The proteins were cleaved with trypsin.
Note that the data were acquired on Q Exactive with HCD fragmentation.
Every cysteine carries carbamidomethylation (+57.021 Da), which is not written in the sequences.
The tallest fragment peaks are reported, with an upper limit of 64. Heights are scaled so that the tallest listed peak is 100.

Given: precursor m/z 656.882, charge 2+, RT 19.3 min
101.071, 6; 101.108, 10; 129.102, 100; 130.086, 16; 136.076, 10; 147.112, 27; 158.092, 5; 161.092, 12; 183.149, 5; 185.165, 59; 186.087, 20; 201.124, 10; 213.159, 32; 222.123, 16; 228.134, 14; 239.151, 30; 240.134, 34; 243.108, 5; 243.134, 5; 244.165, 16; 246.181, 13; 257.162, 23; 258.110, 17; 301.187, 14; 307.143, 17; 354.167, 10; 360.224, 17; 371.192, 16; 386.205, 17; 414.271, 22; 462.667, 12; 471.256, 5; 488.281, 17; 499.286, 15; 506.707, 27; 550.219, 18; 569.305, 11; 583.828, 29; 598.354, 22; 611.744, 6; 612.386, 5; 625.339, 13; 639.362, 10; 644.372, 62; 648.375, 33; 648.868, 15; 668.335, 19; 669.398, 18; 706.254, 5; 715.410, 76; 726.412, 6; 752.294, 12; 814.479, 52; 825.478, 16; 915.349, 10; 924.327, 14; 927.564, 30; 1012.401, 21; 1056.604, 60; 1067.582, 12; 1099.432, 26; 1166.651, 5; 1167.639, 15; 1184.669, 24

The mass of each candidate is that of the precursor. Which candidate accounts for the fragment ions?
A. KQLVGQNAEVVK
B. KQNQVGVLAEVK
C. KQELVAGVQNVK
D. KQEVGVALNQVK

Option C, KQELVAGVQNVK. Counting the matched b and y ions gives 8 for A, 8 for B, 20 for C and 12 for D.

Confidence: firm, 99%
Assignments: y1-H2O+ 129.10, y7+ 715.41, y6+ 644.37, y10+ 1056.60, int. LV-CO 185.17, y8+ 814.48, b2-NH3+ 240.13, parent-NH3++ 648.38, int. LV 213.16, y9+ 927.56, b2-H2O+ 239.15, b11++ 583.83, y1+ 147.11, y11+ 1184.67, b2+ 257.16, b5+ 598.35, b6+ 669.40, y3+ 360.22, y4+ 488.28, int. QE 258.11, b3+ 386.21, int. QEL 371.19, b8+ 825.48, y1-NH3+ 130.09, b4+ 499.29, y11-NH3+ 1167.64, int. VQ 228.13, y2+ 246.18, b10+ 1067.58, a1+ 101.11, b7+ 726.41, Q immonium 101.07, b11+ 1166.65, int. QN 243.11, int. EL 243.13, y4-NH3+ 471.26